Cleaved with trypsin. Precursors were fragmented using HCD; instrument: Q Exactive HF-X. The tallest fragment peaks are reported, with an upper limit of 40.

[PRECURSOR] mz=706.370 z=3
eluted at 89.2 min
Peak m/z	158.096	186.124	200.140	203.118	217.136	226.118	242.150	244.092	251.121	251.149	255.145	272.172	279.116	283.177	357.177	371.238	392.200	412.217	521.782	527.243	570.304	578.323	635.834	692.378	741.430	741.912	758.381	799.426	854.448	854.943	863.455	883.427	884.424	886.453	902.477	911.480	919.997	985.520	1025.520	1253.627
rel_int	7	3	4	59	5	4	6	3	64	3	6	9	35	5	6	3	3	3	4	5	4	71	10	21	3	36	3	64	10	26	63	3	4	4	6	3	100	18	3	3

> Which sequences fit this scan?
FMLQDVLDLRQSNWVPR
ID confidence: 0.99

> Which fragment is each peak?
186.124 -> y3(2+), 242.150 -> internal LQ, 244.092 -> internal QD, 251.121 -> a2, 255.145 -> y2-17, 272.172 -> y2, 279.116 -> b2, 357.177 -> internal LQD, 371.238 -> y3, 392.200 -> b3, 521.782 -> y8(2+), 578.323 -> y9(2+), 635.834 -> y10(2+), 692.378 -> y11(2+), 741.912 -> y12(2+), 799.426 -> y13(2+), 854.448 -> y14-18(2+), 854.943 -> y14-17(2+), 863.455 -> y14(2+), 886.453 -> y7, 911.480 -> y15-17(2+), 919.997 -> y15(2+), 985.520 -> y16(2+), 1025.520 -> y8-17, 1253.627 -> y10-17

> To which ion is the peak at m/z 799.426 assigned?
Assignment for m/z 799.426: y13(2+), i.e. the last 13 residues (DVLDLRQSNWVPR), charge 2+.

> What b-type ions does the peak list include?
b2 and b3.